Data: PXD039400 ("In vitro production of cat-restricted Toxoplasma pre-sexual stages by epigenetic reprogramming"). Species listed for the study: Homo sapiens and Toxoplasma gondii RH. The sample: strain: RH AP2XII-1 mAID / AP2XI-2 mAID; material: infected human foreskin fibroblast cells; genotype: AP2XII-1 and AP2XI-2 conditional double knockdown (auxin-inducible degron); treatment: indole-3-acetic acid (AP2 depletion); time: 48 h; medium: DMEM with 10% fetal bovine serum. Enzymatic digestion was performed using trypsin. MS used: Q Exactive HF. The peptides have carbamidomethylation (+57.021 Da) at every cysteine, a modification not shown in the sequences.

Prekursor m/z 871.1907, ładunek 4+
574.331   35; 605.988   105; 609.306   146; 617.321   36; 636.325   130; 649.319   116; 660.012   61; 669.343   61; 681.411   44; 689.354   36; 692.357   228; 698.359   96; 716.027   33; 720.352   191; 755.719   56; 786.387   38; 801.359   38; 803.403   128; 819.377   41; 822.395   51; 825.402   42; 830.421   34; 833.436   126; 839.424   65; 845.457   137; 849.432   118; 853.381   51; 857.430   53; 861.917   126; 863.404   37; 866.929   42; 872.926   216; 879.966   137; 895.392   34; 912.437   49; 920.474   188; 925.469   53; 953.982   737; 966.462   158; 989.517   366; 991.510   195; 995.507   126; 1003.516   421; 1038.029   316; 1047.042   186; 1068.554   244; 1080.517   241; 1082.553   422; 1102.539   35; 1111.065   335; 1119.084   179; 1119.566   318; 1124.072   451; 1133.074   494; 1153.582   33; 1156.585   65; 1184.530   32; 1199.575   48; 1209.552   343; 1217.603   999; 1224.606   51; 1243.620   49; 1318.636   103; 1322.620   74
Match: IRKPGEPAPSTRPSGSACGVSATPEASLASQESAK [very likely, 90%]
PTMs: only the fixed ones; Formula: C144H241N45O53S; Calculated mass: 3480.7267 Da; Explained intensity: 57%; Backbone bonds with an ion: 13 of 34; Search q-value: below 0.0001; From protein: Cyclic phosphodiesterase-like protein (TGRH88_063530, A0A7J6JVE8); Protein positions: 136-170; Species: Toxoplasma gondii; Neutral mass: 3480.734 Da; Stretches of unproven order: I1-E6, P7-A17, P24-E25, S30-K35
Ions assigned: 609.306 [y12++]; 617.321 [b18+++]; 636.325 [b19+++]; 649.319 [y6+]; 669.343 [b20+++]; 681.411 [b6+]; 698.359 [b21+++]; 720.352 [y7+]; 755.719 [b23+++]; 833.436 [y8+]; 845.457 [b17++]; 866.929 [p-NH3++++]; 920.474 [y9+]; 925.469 [b18++]; 953.982 [b19++]; 991.510 [y10+]; 1003.516 [b20++]; 1038.029 [b21-H2O++]; 1047.042 [b21++]; 1082.553 [b22++]; 1102.539 [y11-H2O+]; 1124.072 [b23-H2O++]; 1133.074 [b23++]; 1199.575 [y12-H2O+]; 1217.603 [y12+]; 1318.636 [y13+]